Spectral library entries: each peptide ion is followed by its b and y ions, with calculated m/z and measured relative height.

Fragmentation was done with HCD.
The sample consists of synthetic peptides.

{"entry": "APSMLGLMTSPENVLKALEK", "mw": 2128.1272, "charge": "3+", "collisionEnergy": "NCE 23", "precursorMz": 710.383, "m_z": [169.097, 256.129, 387.170, 500.254, 570.835, 614.351, 664.875, 670.359, 701.456, 730.395, 786.937, 801.400, 815.448, 871.990, 937.510, 981.026], "RelativeIntensity": [136, 91, 136, 318, 136, 136, 227, 91, 45, 318, 136, 91, 1000, 409, 91, 455], "ann": ["b2", "b3", "b4", "b5", "y10^2", "y11^2", "y12^2", "b7", "y6", "y13^2", "y14^2", "b8", "y15^2", "y16^2", "y17^2", "y18^2"]}

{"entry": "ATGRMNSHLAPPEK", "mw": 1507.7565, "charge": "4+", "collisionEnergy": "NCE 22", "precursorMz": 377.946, "m_z": [147.113, 173.092, 235.634, 347.175, 373.208, 396.224, 428.198, 439.740, 446.231, 470.261, 479.914, 484.740, 520.259, 541.298, 654.382, 968.473], "RelativeIntensity": [70, 50, 40, 20, 60, 10, 60, 10, 700, 230, 1000, 120, 70, 110, 50, 30], "ann": ["y1", "b2", "y4^2", "b10^3", "y3", "y7^2", "b8^2", "y8^2", "y12^3", "y4", "y13^3", "b9^2", "b10^2", "y5", "y6", "b9"]}

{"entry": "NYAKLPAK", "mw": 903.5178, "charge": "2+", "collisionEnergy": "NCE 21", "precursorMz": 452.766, "m_z": [147.113, 218.150, 278.114, 314.213, 315.203, 349.151, 395.745, 428.287, 477.246, 556.382, 590.330, 627.419, 687.382, 758.420, 790.482], "RelativeIntensity": [180, 30, 440, 30, 280, 170, 380, 260, 30, 240, 110, 1000, 20, 120, 50], "ann": ["y1", "y2", "b2", "y6^2", "y3", "b3", "y7^2", "y4", "b4", "y5", "b5", "y6", "b6", "b7", "y7"]}

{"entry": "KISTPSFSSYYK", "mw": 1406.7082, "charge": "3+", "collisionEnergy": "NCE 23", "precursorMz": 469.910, "m_z": [147.113, 242.186, 264.163, 280.639, 307.679, 310.176, 324.155, 329.218, 381.213, 397.690, 424.729, 430.266, 473.239, 489.732, 527.319, 560.271, 614.351, 631.309, 647.304, 761.419, 794.372, 848.451, 881.404], "RelativeIntensity": [70, 20, 70, 40, 70, 120, 140, 20, 20, 170, 40, 440, 140, 160, 20, 430, 480, 20, 1000, 150, 400, 10, 140], "ann": ["y1", "b2", "b5^2", "y4^2", "b6^2", "y2", "y5^2", "b3", "b7^2", "y6^2", "b8^2", "b4", "y3", "y8^2", "b5", "y4", "b6", "b11^2", "y5", "b7", "y6", "b8", "y7"]}

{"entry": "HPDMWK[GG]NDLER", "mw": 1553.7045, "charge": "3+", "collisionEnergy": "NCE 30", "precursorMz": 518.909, "m_z": [175.119, 235.119, 304.162, 334.136, 350.146, 417.246, 444.730, 455.205, 481.186, 532.273, 537.770, 569.740, 646.315, 667.266, 709.330, 888.453, 909.404, 1074.533, 1205.573], "RelativeIntensity": [200, 220, 150, 20, 60, 350, 70, 100, 180, 400, 20, 20, 1000, 240, 150, 140, 30, 30, 30], "ann": ["y1", "b2", "y2", "b5^2", "b3", "y3", "y6^2", "b6^2", "b4", "y4", "y7^2", "b8^2", "y5", "b5", "y10^2", "y6", "b6", "y7", "y8"]}

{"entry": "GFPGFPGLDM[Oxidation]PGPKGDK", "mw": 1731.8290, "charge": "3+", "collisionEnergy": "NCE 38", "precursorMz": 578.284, "m_z": [147.113, 205.097, 262.140, 302.150, 319.161, 349.695, 359.171, 423.213, 447.256, 480.726, 506.240, 537.268, 544.309, 565.779, 601.330, 614.306, 687.840, 698.383, 845.419, 960.445, 1073.530, 1130.551, 1227.604], "RelativeIntensity": [200, 100, 60, 390, 250, 120, 80, 60, 60, 20, 20, 50, 250, 120, 200, 780, 40, 1000, 200, 110, 20, 140, 100], "ann": ["y1", "b2", "y2", "b3", "y3", "y7^2", "b4", "y8^2", "y4", "y9^2", "b5", "y10^2", "y5", "y11^2", "y6", "y12^2", "y13^2", "y7", "y8", "y9", "y10", "y11", "y12"]}

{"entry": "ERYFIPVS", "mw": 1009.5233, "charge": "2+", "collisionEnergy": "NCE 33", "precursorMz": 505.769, "m_z": [106.050, 205.118, 286.151, 298.645, 302.171, 355.187, 403.713, 596.283, 709.367, 905.488], "RelativeIntensity": [100, 20, 20, 20, 210, 30, 90, 280, 1000, 60], "ann": ["y1", "y2", "b2", "b4^2", "y3", "b5^2", "b6^2", "b4", "b5", "b7"]}

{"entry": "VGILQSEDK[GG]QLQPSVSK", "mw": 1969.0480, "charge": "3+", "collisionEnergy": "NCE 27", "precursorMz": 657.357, "m_z": [147.113, 157.097, 234.145, 259.153, 270.181, 333.213, 383.265, 420.245, 511.324, 517.298, 542.785, 564.822, 606.815, 622.336, 645.357, 663.357, 686.857, 727.386, 730.373, 758.441, 794.402, 842.425, 850.944, 886.499, 907.486, 935.997, 1084.563, 1128.637, 1212.622, 1243.664, 1372.707, 1459.739], "RelativeIntensity": [40, 70, 170, 10, 320, 40, 90, 40, 70, 1000, 10, 60, 40, 50, 210, 40, 20, 70, 290, 270, 210, 100, 380, 110, 50, 190, 20, 20, 20, 20, 20, 40], "ann": ["y1", "b2", "y2", "y5^2", "b3", "y3", "b4", "y4", "b5", "y5", "b9^2", "y9^2", "b10^2", "y10^2", "y6", "b11^2", "y11^2", "b12^2", "y12^2", "y7", "y13^2", "b8", "y14^2", "y8", "y15^2", "y16^2", "b9", "y9", "b10", "y10", "y11", "y12"]}

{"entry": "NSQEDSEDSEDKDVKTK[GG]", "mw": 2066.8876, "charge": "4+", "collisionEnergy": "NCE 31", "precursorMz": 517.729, "m_z": [202.082, 261.156, 295.187, 330.141, 362.203, 388.535, 416.748, 426.877, 459.183, 474.261, 490.298, 498.902, 537.244, 538.783, 574.210, 580.259, 582.299, 589.367, 622.945, 639.812, 651.956, 661.242, 704.334, 740.271, 747.850, 805.363, 832.489, 869.884, 947.516], "RelativeIntensity": [370, 140, 240, 180, 280, 20, 70, 30, 150, 120, 180, 40, 50, 70, 110, 40, 470, 130, 70, 1000, 20, 80, 330, 30, 410, 430, 30, 260, 30], "ann": ["b2", "y1", "y4^2", "b3", "y2", "y9^3", "y6^2", "y10^3", "b4", "y7^2", "y3", "y12^3", "y13^3", "y8^2", "b5", "y14^3", "y9^2", "y4", "y15^3", "y10^2", "y16^3", "b6", "y11^2", "b13^2", "y12^2", "y13^2", "y6", "y14^2", "y7"]}